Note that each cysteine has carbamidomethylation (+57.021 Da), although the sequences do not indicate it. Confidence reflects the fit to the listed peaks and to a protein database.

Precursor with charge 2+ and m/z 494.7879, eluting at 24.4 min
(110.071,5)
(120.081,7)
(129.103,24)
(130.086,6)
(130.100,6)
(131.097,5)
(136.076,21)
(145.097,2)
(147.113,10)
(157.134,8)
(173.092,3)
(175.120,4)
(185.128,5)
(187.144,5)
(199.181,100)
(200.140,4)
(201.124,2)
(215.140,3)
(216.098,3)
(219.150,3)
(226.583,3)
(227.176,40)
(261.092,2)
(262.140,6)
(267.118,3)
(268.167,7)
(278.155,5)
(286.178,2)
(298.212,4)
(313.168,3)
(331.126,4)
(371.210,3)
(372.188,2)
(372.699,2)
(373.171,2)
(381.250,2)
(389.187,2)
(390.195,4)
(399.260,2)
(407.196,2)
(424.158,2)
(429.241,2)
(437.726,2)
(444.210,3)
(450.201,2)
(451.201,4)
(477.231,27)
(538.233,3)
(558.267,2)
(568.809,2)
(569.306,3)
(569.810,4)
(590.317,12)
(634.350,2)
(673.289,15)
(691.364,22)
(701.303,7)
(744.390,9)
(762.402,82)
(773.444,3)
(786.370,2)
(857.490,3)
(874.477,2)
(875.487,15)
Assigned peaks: 147.113 is y1 +K | 262.140 is y2 +D | 390.195 is y3 +Q | 477.231 is y4 +S | 590.317 is y5 +I | 691.364 is y6 +T | 762.402 is y7 +A | 875.487 is y8 +L | 227.176 is b2 +LL | 298.212 is b3 +A | 399.260 is b4 +T | 129.103 is y1-H2O | 130.086 is y1-NH3 | 372.188 is y3-H2O | 373.171 is y3-NH3 | 744.390 is y7-H2O | 372.699 is y7-H2O 2+ | 429.241 is y8-H2O 2+ | 381.250 is b4-H2O | 199.181 is a2 | 145.097 is AT-CO internal | 157.134 is LA-CO internal | 173.092 is AT internal | 185.128 is LA internal | 187.144 is TI-CO internal | 201.124 is IS internal | 215.140 is TI internal | 216.098 is SQ internal | 268.167 is LAT-H2O internal | 286.178 is LAT internal | 331.126 is SQD internal | 444.210 is ISQD internal
Call: LLATISQDK (confidence 0.99)
Modifications: none; Chemical formula: C43H77N11O15; Bond coverage: 8 of 8; Precursor neutral mass: 987.561 Da; Residues whose order the peaks leave open: none

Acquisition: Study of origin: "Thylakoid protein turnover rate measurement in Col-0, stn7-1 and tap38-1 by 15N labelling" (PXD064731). The sample comes from Arabidopsis thaliana. Conditions of this sample: strain: Col-0; genotype: wild type; treatment: 15N metabolic labelling. The protein sample was treated with trypsin for digestion. Precursors were fragmented using HCD; instrument: Orbitrap Exploris 240.